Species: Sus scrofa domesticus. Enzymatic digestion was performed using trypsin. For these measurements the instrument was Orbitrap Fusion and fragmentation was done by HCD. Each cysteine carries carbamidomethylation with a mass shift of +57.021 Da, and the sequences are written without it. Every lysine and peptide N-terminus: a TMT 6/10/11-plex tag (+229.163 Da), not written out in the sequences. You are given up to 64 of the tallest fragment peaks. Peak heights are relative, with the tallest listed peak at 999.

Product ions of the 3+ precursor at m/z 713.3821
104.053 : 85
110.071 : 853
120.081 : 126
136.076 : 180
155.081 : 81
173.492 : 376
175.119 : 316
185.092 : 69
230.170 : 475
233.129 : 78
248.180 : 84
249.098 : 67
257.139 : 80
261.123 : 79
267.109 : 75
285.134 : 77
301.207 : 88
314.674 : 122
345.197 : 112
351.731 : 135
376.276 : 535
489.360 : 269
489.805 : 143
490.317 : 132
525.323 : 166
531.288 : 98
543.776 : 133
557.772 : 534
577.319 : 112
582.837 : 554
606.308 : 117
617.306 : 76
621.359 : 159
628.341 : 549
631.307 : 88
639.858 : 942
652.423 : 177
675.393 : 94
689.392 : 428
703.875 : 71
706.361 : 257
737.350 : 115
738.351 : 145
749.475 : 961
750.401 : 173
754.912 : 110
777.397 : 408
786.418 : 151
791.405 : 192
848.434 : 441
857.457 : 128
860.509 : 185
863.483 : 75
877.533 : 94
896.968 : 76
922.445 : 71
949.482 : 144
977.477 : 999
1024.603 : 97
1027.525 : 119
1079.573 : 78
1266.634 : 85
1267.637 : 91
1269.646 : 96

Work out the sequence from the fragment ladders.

Precursor: m/z 713.3821; charge: 3+; neutral mass: 2137.124 Da.

Stepping through the y ions from the C-terminus, beginning from water plus a proton (19.018):
y1 376.276: +357.258 = K(+229.16)
y2 489.360: +113.084 = L/I
y3 652.423: +163.063 = Y
y4 749.475: +97.052 = P
y5 877.533: +128.058 = Q
y6 1024.603: +147.070 = F
Final y -> MH+: 1113.53 = a gap, not read here

Series: b; read from: N-terminus; start: a proton (1.007):
b1 301.207: +300.200 = A with the terminal +229.16
b3 577.319: +276.112 = a gap (could be E + F, in either order)
b4 706.361: +129.042 = E
b5 777.397: +71.036 = A
b6 848.434: +71.037 = A
b7 977.477: +129.043 = E

b 977.477 plus y 1024.603 differs from the neutral mass plus two protons by 137.06 = H

Result: A<276.112>EAAEHFQPYLK, incomplete where a mass is shown. Any L could be I.

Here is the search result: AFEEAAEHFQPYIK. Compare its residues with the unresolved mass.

FE weighs 276.111, for the gap of 276.112.
Total: 2137.125 Da calculated, 2137.124 Da from the precursor.

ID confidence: high, 99%
Fragment assignments: 110.071 = imm(H), 120.081 = imm(F), 136.076 = imm(Y), 230.170 = whole tag, 233.129 = internal PY-CO, 249.098 = internal EH-H2O, 257.139 = internal HF-CO, 261.123 = internal PY, 267.109 = internal EH, 285.134 = internal HF, 301.207 = b1, 376.276 = y1, 489.360 = y2, 557.772 = b8++, 577.319 = b3, 631.307 = b9++, 652.423 = y3, 706.361 = b4, 749.475 = y4, 777.397 = b5, 848.434 = b6, 860.509 = y5-NH3, 877.533 = y5, 949.482 = a7, 977.477 = b7, 1024.603 = y6
Likely also present: LEEAGGATSVQIEMNK [z=3] - 490.317 = y2, 621.359 = y3, 750.401 = y4, 786.418 = b6, 857.457 = b7, 863.483 = y5